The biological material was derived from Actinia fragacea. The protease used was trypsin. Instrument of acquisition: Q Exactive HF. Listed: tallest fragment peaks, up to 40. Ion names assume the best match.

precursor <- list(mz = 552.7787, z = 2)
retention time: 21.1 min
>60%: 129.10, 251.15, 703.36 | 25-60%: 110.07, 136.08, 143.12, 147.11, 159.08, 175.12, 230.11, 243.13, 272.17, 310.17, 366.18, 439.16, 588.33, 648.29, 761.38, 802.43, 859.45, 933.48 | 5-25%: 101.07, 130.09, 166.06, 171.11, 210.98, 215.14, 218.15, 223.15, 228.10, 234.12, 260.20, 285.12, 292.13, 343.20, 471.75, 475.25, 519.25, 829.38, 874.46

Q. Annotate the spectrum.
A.
| m/z | ion |
|---|---|
| 147.11 | y1 |
| 218.15 | y2 |
| 475.25 | y4 |
| 588.33 | y5 |
| 703.36 | y6 |
| 802.43 | y7 |
| 859.45 | y8 |
| 129.10 | y1-H2O |
| 130.09 | y1-NH3 |
| 471.75 | y9-H2O++ |
| 228.10 | b3-H2O |
| 285.12 | b4-H2O |
| 101.07 | Q immonium |

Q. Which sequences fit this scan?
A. {"GSTGVDLEQAK": "confident"}